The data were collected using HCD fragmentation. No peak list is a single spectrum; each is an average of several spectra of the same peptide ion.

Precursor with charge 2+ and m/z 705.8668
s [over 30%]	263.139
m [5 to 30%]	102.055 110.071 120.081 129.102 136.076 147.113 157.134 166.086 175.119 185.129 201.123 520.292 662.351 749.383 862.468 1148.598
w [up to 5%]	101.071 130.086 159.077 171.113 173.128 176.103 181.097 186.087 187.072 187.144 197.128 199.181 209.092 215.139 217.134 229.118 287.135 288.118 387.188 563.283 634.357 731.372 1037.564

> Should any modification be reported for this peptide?
The answer is no.

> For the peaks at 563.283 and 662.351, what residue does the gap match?
Gap 99.068: valine (V), residue mass 99.068.

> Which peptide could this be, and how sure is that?
KFTGEVSLTGQPF
Confidence in the match: 99%
Also possible: none

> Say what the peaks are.
263.139: y2; 120.081: immonium F; 166.086: y1; 201.123: internal SL; 662.351: b6; 1148.598: b11; 749.383: b7; 102.055: immonium E; 862.468: b8; 159.077: internal TG; 101.071: immonium Q; 563.283: b5; 287.135: internal TGQ; 173.128: internal SL-CO; 187.072: internal GE; 229.118: internal EV; 634.357: a6; 288.118: internal TGE; 215.139: internal LT; 186.087: internal GQ; 197.128: internal LT-H2O; 731.372: b7-H2O; 387.188: internal TGEV; 187.144: internal LT-CO

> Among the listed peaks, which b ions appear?
b5, b6, b7, b8 and b11.